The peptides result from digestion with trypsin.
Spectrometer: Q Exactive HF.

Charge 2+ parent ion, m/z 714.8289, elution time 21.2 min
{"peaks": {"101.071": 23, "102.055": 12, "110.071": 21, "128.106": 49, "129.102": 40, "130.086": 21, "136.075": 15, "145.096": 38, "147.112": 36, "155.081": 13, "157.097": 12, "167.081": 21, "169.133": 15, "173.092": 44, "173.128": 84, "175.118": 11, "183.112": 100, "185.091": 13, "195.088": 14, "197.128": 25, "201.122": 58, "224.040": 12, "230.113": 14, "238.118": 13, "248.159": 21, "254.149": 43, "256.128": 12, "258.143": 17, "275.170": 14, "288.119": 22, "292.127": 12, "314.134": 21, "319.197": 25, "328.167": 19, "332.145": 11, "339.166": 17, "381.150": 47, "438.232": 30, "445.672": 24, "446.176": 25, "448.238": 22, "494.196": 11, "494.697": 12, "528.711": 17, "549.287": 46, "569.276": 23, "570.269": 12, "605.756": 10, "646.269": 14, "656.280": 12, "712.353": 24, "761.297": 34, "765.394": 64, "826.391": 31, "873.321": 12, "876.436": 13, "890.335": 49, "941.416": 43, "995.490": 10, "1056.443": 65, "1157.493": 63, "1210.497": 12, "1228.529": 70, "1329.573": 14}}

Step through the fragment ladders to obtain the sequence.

A precursor at m/z 714.8289 with charge 2+ means a neutral mass of 1427.643 Da.

We read the y series from the C-terminus, starting from water plus a proton (19.018):
y1 147.112: +128.094 = K
y2 248.159: +101.047 = T
y3 319.197: +71.038 = A
y4 448.238: +129.041 = E
y5 549.287: +101.049 = T
y6 712.353: +163.066 = Y
y7 826.391: +114.038 = N
y8 941.416: +115.025 = D
y9 1056.443: +115.027 = D
y10 1157.493: +101.050 = T
y11 1228.529: +71.036 = A
y12 1329.573: +101.044 = T
MH+ minus the last y ion: 99.08 = V

The match is the peptide VTATDDNYTEATK. Its calculated mass is 1427.642 Da.

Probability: 0.99
Identified fragments: 147.11 is y1 | 248.16 is y2 | 319.20 is y3 | 448.24 is y4 | 549.29 is y5 | 712.35 is y6 | 826.39 is y7 | 941.42 is y8 | 1056.44 is y9 | 1157.49 is y10 | 1228.53 is y11 | 1329.57 is y12 | 201.12 is b2 | 129.10 is y1-H2O | 130.09 is y1-NH3 | 656.28 is y12-H2O²⁺ | 183.11 is b2-H2O | 254.15 is b3-H2O | 173.13 is a2 | 145.10 is int. TA-CO | 155.08 is int. TA-H2O | 173.09 is int. TA | 288.12 is int. ATD | 102.06 is immonium E | 136.08 is immonium Y
Looks chimeric with: HGHNEADEPSATQPVMYQK, 3+, precursor 713.66. Ions: 195.09 is b2 | 275.17 is y2 | 332.15 is b3 | 438.23 is y3 | 569.28 is y4 | 646.27 is b6 | 761.30 is b7 | 765.39 is y6 | 890.34 is b8